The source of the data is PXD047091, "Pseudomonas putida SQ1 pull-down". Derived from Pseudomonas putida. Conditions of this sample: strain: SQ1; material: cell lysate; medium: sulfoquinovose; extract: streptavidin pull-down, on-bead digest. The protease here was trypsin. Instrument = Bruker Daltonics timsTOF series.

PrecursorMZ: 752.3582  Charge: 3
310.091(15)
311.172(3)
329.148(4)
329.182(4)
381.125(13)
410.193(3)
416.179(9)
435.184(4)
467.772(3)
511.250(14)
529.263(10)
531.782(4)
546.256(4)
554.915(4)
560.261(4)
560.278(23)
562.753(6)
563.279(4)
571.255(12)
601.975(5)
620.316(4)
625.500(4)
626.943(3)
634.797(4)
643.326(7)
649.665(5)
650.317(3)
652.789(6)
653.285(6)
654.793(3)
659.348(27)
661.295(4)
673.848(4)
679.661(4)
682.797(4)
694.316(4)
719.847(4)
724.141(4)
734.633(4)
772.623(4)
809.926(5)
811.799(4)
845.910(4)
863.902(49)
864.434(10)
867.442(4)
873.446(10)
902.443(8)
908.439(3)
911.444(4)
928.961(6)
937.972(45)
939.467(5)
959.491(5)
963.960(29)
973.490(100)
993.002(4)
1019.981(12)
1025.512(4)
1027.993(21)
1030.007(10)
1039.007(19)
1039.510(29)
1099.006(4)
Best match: AEQSLPVFIHSHDTAGLAAMC[Carbamidomethyl], 99%
Modified residues: carbamidomethylation on C21
Precursor error: +0.8 ppm
Bond coverage: 10 of 20
Order taken from the database: A1-E2, P6-H12, D13-G16
Ion assignments:
310.091(15) y2
311.172(3) internal QSL-H2O
329.148(4) b3
329.182(4) internal QSL
381.125(13) y3
410.193(3) ?
416.179(9) b4
435.184(4) ?
467.772(3) ?
511.250(14) b5-H2O
529.263(10) b5
531.782(4) ?
546.256(4) ?
554.915(4) ?
560.261(4) ?
560.278(23) ?
562.753(6) ?
563.279(4) ?
571.255(12) ?
601.975(5) ?
620.316(4) ?
625.500(4) ?
626.943(3) ?
634.797(4) ?
643.326(7) ?
649.665(5) ?
650.317(3) ?
652.789(6) ?
653.285(6) ?
654.793(3) ?
659.348(27) ?
661.295(4) ?
673.848(4) b12++
679.661(4) ?
682.797(4) ?
694.316(4) ?
719.847(4) ?
724.141(4) ?
734.633(4) ?
772.623(4) ?
809.926(5) ?
811.799(4) ?
845.910(4) b16++
863.902(49) y16++
864.434(10) ?
867.442(4) ?
873.446(10) ?
902.443(8) b17++
908.439(3) ?
911.444(4) y17-H2O++
928.961(6) b18-H2O++
937.972(45) b18++
939.467(5) ?
959.491(5) ?
963.960(29) y18++
973.490(100) b19++
993.002(4) ?
1019.981(12) ?
1025.512(4) ?
1027.993(21) y19++
1030.007(10) b20-H2O++
1039.007(19) b20++
1039.510(29) b20++ isotope
1099.006(4) ?